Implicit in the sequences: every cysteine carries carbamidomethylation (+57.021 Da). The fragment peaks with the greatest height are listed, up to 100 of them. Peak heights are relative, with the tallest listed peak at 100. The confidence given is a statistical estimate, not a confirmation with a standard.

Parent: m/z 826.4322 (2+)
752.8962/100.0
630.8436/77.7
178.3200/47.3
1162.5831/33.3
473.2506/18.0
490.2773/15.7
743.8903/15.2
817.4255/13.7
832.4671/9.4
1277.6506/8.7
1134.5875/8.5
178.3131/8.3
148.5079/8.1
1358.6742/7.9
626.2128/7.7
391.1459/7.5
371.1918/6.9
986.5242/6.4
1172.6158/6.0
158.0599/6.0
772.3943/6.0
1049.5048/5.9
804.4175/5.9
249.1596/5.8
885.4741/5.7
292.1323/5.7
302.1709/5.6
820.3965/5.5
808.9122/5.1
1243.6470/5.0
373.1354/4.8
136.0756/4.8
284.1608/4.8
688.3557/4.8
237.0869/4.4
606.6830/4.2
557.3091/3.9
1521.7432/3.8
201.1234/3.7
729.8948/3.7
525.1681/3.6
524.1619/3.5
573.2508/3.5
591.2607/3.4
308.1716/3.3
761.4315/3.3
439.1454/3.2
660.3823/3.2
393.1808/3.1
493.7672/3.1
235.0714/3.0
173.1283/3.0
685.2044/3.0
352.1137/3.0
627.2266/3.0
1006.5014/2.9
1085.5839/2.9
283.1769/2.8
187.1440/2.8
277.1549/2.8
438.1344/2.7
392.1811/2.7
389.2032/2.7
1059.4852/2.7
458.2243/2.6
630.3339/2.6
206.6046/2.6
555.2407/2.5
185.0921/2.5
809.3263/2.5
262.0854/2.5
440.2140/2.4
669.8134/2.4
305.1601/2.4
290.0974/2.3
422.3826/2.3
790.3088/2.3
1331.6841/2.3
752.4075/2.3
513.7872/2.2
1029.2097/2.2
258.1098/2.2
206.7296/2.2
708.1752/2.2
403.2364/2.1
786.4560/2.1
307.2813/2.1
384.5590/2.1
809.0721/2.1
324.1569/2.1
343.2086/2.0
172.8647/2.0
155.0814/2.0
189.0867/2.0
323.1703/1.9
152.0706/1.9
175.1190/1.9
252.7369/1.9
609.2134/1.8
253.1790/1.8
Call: IYDASNRATGIPARF
Confidence: 99%
Close rivals: none
Elemental formula: C73H114N22O22; Cleavages seen: 8 of 14; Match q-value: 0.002
Labelled peaks: 490.2773: y4, 660.3823: y6, 761.4315: y7, 832.4671: y8, 630.8436: y12²⁺, 688.3557: y13²⁺, 277.1549: b2, 392.1811: b3, 820.3965: b7, 1049.5048: b10, 1162.5831: b11, 743.8903: b14²⁺, 305.1601: y2-NH3, 473.2506: y4-NH3, 1085.5839: y10-NH3, 1172.6158: y11-NH3, 1243.6470: y12-NH3, 1358.6742: y13-NH3, 1521.7432: y14-NH3, 249.1596: a2, 1134.5875: a11, 817.4255: precursor-H2O²⁺, 136.0756: Y immonium

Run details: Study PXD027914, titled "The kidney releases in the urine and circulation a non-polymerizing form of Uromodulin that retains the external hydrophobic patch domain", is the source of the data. In terms of species, the sample is from Homo sapiens. Recorded for this sample: method: Orbitrap Fusion Lumos, chymotrypsin digest, EThcD. Proteins were proteolysed with chymotrypsin. Fragment ions were generated by HCD.